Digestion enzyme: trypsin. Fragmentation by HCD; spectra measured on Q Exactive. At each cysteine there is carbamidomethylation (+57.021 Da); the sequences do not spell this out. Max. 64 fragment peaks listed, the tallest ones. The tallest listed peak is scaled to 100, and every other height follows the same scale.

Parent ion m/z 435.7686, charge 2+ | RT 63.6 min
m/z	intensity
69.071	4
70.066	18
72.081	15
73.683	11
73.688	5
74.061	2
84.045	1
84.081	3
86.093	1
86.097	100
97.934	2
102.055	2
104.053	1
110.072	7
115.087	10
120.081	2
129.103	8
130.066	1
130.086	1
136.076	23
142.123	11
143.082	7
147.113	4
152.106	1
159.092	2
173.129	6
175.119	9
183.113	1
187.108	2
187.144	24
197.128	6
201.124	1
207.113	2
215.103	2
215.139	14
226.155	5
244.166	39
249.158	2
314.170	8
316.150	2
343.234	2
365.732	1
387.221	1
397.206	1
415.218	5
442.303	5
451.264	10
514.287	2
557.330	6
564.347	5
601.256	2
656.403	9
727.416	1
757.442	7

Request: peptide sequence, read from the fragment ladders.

The precursor at m/z 435.7686, charge 2+, has a neutral mass of 869.523 Da.

The y ions, taken from the C-terminus, build up from water plus a proton (19.018):
y1 147.113: +128.095 = K
y2 244.166: +97.053 = P
y3 343.234: +99.068 = V
y4 442.303: +99.069 = V
y5 557.330: +115.027 = D
y6 656.403: +99.073 = V
y7 757.442: +101.039 = T
From the final y ion to the full peptide (MH+): 113.09 = L/I

Matched peptide: ITVDVVPK. Calculated mass: 869.522 Da. The mass differences alone cannot distinguish L from I.

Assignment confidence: 99%
Interpreted peaks: 70.066 = imm. P; 72.081 = imm. V; 74.061 = imm. T; 84.081 = imm. K-NH3; 86.097 = imm. L/I; 129.103 = y1-H2O; 130.086 = y1-NH3; 147.113 = y1; 173.129 = int. TV-CO; 183.113 = int. TV-H2O; 187.108 = int. VD-CO; 187.144 = a2; 197.128 = b2-H2O; 201.124 = int. TV; 215.103 = int. VD; 215.139 = b2; 226.155 = y2-H2O; 244.166 = y2; 314.170 = int. VDV; 316.150 = int. TVD; 343.234 = y3; 415.218 = int. TVDV; 442.303 = y4; 557.330 = y5; 656.403 = y6; 757.442 = y7